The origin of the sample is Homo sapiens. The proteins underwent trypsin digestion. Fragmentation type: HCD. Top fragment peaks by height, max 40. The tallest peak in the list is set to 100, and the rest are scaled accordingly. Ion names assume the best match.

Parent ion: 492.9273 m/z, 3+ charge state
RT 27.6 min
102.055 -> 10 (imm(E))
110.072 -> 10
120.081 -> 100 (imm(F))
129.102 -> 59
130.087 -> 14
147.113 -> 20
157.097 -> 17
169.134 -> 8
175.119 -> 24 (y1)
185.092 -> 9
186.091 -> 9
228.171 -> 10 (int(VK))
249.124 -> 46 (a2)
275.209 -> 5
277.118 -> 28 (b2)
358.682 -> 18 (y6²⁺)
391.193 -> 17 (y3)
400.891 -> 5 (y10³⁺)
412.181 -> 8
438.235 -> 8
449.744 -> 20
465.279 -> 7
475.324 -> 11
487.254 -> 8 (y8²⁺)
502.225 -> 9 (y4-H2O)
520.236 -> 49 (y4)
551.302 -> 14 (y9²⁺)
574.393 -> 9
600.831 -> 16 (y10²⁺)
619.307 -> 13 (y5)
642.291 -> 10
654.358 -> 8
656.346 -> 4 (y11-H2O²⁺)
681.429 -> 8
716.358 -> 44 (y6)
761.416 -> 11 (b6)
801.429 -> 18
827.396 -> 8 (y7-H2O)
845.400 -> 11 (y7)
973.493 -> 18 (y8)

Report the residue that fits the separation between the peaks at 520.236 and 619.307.
Difference 99.071, in line with valine (V) (residue mass 99.068).

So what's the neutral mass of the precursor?
Taking the proton mass 1.00728 off the m/z and then multiplying by 3 gives 1475.760 Da.

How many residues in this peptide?
A total of 12 residues.

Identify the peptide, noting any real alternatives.
FEVKKEPVETDR (99%)